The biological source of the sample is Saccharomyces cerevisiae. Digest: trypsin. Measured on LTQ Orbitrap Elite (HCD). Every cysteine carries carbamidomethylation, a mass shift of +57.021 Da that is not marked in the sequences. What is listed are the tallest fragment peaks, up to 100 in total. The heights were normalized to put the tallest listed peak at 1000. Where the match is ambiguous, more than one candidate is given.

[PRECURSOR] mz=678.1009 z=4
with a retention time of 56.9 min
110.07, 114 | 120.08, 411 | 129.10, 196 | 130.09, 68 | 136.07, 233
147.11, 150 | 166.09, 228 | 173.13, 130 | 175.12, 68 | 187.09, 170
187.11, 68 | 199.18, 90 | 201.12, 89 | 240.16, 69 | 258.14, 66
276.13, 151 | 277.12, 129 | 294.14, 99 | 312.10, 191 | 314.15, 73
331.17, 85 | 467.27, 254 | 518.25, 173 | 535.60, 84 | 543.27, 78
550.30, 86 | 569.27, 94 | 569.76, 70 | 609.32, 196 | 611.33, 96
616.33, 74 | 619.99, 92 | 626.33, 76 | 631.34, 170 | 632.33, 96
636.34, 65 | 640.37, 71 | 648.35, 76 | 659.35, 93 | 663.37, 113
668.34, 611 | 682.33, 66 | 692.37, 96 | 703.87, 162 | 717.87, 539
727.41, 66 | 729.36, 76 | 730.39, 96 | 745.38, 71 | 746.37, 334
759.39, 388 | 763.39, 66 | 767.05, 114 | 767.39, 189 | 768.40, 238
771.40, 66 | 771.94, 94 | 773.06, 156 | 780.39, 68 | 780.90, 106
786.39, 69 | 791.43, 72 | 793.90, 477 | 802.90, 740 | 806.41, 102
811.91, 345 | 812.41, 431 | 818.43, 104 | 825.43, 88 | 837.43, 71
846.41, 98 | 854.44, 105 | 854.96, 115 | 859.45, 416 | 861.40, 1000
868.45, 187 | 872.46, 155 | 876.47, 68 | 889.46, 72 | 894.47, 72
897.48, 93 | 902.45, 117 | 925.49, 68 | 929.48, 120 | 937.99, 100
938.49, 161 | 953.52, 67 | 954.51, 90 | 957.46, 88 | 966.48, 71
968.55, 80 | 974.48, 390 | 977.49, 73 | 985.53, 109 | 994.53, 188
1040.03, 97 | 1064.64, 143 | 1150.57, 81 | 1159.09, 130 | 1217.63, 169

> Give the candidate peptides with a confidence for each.
RAPTTLQLSHDDVTSLIDDLNEQK
Probability: 0.99

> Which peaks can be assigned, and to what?
110.07 (immonium H); 129.10 (y1-H2O); 130.09 (y1-NH3); 147.11 (y1); 173.13 (LS-CO internal); 201.12 (LS internal); 258.14 (y2-NH3); 518.25 (y4); 631.34 (y5); 640.37 (b6); 668.34 (b12++); 717.87 (b13++); 745.38 (y13++); 746.37 (y6); 759.39 (b14-H2O++); 768.40 (b14++); 802.90 (b15-H2O++); 811.91 (b15++); 812.41 (b22+++); 859.45 (b16-H2O++); 861.40 (y7); 868.45 (b16++); 957.46 (y8-NH3); 968.55 (b9); 974.48 (y8); 1040.03 (b19++)